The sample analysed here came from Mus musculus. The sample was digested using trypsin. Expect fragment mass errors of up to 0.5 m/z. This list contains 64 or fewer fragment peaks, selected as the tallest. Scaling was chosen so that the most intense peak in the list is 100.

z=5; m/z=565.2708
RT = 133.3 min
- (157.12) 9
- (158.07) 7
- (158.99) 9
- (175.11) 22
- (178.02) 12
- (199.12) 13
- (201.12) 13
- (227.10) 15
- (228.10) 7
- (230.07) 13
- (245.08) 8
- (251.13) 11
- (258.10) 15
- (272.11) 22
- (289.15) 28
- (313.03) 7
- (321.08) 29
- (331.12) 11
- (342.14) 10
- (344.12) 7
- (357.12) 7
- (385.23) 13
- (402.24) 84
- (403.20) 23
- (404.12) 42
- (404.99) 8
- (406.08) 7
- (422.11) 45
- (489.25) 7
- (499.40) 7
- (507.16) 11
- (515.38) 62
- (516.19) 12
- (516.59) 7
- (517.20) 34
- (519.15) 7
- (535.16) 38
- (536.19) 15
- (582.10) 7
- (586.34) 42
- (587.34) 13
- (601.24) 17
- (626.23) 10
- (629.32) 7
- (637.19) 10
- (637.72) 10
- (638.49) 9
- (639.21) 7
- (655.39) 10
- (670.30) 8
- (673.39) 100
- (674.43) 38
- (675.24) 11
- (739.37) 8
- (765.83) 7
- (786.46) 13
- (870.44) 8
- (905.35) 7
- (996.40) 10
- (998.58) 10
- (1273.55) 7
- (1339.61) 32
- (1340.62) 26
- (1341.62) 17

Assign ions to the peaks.
  175.11 y1 +R
  289.15 y2 +N
  402.24 y3 +L
  515.38 y4 +I
  258.10 y4²⁺
  586.34 y5 +A
  673.39 y6 +S
  786.46 y7 +L
  321.08 b2 +C(cam)C(cam)
  422.11 b3 +T
  535.16 b4 +L
  1273.55 b10
  637.19 b10²⁺
  765.83 b12²⁺ +PC(cam)
  157.12 y1-H2O
  272.11 y2-NH3
  385.23 y3-NH3
  655.39 y6-H2O
  404.12 b3-H2O
  517.20 b4-H2O
  507.16 a4
  403.20 y3 isotope
  404.99 b3-H2O isotope
  516.19 y4 isotope
  536.19 b4 isotope
  587.34 y5 isotope
  674.43 y6 isotope

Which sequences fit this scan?
C(cam)C(cam)TLPEDQRLPC(cam)VEDYLSAILNR, 0.99

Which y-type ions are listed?
y1, y2, y3, y4, y5, y6 and y7.

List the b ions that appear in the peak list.
b2, b3, b4, b10 and b12.